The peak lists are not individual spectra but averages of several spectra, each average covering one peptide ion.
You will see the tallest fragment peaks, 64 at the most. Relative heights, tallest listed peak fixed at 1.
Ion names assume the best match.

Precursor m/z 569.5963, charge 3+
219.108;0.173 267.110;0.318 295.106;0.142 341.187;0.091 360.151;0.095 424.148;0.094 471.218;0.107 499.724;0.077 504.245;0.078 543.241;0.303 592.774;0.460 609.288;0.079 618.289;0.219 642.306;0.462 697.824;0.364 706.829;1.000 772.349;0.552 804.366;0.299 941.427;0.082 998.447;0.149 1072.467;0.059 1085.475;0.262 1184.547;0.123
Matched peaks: 267.110 -> a2, 295.106 -> b2, 341.187 -> y3, 360.151 -> internal-MEV, 424.148 -> b3, 471.218 -> y7^2, 499.724 -> y8^2, 504.245 -> y4, 543.241 -> y9^2, 592.774 -> y10^2, 618.289 -> y5, 642.306 -> y11^2, 697.824 -> y12-18^2, 706.829 -> y12^2, 772.349 -> y13^2, 804.366 -> y6, 941.427 -> y7, 998.447 -> y8, 1085.475 -> y9, 1184.547 -> y10
Call: YMEVVSGHWNYHGK
Probability correct: 99%
Modified residues: none
Calculated monoisotopic mass: 1705.7671 Da
Bonds covered: 11 of 13
Order taken from the database: H12-K14

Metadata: Sample from Zea mays. Fragmentation | CID.